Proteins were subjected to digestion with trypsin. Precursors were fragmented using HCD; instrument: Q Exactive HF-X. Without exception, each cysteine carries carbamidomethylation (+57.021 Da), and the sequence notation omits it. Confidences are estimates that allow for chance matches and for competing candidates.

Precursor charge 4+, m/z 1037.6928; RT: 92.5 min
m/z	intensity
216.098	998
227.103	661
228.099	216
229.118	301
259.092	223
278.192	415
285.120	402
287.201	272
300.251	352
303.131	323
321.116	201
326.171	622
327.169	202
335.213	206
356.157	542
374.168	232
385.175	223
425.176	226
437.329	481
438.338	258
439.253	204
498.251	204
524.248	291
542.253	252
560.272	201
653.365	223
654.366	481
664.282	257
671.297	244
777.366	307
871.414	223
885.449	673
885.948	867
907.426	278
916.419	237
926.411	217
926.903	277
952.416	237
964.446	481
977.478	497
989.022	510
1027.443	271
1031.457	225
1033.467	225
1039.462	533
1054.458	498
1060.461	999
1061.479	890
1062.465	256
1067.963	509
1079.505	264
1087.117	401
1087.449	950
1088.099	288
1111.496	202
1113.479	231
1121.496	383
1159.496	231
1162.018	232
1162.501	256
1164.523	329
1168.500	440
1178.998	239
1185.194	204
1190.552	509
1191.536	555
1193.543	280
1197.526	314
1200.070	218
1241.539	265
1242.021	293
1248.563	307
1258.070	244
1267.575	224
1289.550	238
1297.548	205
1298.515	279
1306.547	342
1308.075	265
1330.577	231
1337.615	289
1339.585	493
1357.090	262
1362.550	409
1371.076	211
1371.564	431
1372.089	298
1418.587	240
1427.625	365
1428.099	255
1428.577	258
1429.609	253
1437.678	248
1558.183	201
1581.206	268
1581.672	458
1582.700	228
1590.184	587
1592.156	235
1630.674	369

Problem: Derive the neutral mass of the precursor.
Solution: Result 4146.742 Da; calc: (m/z − 1.00728) × 4.

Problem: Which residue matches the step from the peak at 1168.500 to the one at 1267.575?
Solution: Taking the difference yields 99.075, in agreement with valine (V), residue mass 99.068.

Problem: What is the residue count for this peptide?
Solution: It has 37 residues.

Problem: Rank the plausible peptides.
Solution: SQSASVES[+79.9663]IPEVLEECTSPADHSDSASVHDM[+15.9949]DYVNPR[+6.0201] [good, 85%]; SQSAS[+79.9663]VESIPEVLEECTSPADHSDSASVHDM[+15.9949]DYVNPR[+6.0201] [speculative, 10%]
Too few site-determining ions to place the modification firmly.

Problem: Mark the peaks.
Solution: 216.10 (b_2+), 278.19 (y_2+), 285.12 (b_3-H2O+), 303.13 (b_3+), 326.17 (int. PEV), 356.16 (b_4-H2O+), 374.17 (b_4+), 439.25 (int. IPEV), 542.25 (b_6-H2O+), 560.27 (b_6+), 654.37 (y_5+), 671.30 (b_7-H2O+), 871.41 (b_9-H3PO4+), 916.42 (y_7+), 926.41 (y_16++), 1031.46 (y_8+), 1060.46 (y_28+++), 1067.96 (y_19++), 1111.50 (y_20++), 1162.02 (y_21++), 1168.50 (y_9+), 1242.02 (y_22++), 1267.58 (y_10+), 1297.55 (y_23-H2O++), 1306.55 (y_23++), 1337.62 (y_11-NH3+), 1362.55 (y_24-NH3++), 1371.08 (y_24++), 1418.59 (y_25-H2O++), 1427.63 (y_25++), 1558.18 (y_28-CH4SO++), 1581.21 (y_28-H2O++), 1581.67 (y_28-NH3++), 1590.18 (y_28++)

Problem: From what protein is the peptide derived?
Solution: Golgi-specific brefeldin A-resistance guanine nucleotide exchange factor 1 (GBF1, Q92538), residues 346 to 382.

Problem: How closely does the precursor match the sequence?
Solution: The expected m/z is 1037.6924, making the error +0.4 ppm.